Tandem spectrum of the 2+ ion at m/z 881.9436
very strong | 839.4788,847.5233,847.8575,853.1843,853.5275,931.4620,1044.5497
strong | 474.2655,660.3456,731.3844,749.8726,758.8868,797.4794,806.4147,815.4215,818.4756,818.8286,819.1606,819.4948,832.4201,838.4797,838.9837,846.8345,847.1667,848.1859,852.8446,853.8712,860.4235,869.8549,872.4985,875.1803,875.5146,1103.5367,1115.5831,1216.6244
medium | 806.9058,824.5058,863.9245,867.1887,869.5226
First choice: MLSNTTAIAEAWARLD
Assignment confidence: confident, 99%
Formula: C76H123N21O25S
Theoretical neutral mass: 1761.8720 Da
Precursor error: +0.4 ppm
Intensity explained: 39%
Bonds covered: 10 of 15
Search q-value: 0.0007
Precursor neutral mass: 1761.873 Da
Order not shown by the fragments: M1-T5, A13-R14
Interpreted peaks: 474.2655 -> y4+; 660.3456 -> y5+; 731.3844 -> y6+; 860.4235 -> y7+; 931.4620 -> y8+; 1044.5497 -> y9+; 1115.5831 -> y10+; 1216.6244 -> y11+; 832.4201 -> b8+; 1103.5367 -> b11+; 758.8868 -> b14++; 815.4215 -> b15++; 749.8726 -> b14-H2O++; 806.4147 -> b15-H2O++; 806.9058 -> b15-NH3++

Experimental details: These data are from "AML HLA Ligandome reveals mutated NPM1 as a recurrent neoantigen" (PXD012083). Sample from Homo sapiens. Experimental condition: material: peripheral blood mononuclear cells; clinical group: acute myeloid leukemia; extract: HLA-bound peptides (immunoprecipitation). Protease treatment was omitted before the peptides were measured. Frag. method: CID.